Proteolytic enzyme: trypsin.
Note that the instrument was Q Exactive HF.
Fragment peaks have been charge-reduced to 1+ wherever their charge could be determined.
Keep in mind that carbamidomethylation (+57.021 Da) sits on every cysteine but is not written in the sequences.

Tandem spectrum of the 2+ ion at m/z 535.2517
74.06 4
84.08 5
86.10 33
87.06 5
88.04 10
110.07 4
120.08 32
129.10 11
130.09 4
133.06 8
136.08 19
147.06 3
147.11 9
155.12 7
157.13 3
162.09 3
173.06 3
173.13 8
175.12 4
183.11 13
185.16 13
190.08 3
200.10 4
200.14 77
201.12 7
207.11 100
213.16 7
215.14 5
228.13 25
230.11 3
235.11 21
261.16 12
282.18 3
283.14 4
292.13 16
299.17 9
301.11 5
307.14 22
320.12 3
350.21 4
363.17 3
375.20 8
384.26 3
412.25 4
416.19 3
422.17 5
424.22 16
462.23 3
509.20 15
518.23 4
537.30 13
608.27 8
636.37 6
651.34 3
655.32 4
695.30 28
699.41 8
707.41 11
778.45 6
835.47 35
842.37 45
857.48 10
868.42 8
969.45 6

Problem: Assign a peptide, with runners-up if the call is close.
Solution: NLFSVSDCK (99%)

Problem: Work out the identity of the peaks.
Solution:
ion	m/z
internal FS-CO	207.11
a2	200.14
y7	842.37
L/I immonium	86.10
F immonium	120.08
y6	695.30
b2	228.13
y2	307.14
internal FS	235.11
y4	509.20
y1-H2O	129.10
D immonium	88.04
y1	147.11
b3	375.20
y5	608.27
a1	87.06
y3	422.17
K-NH3 immonium	84.08
y1-NH3	130.09
b4	462.23

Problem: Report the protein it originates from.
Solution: Eukaryotic translation initiation factor 3 subunit B (TIF3B1, Q9C5Z1), residues 403 to 411 (not unique: other genes encoding it, 4).

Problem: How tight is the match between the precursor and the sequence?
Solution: Calc. m/z 535.2528, error -2.0 ppm.

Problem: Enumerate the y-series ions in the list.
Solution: y1, y2, y3, y4, y5, y6 and y7.

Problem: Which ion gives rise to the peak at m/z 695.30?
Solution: mz=695.30; ion=y6; description=the last 6 residues (SVSDCK), charge 1+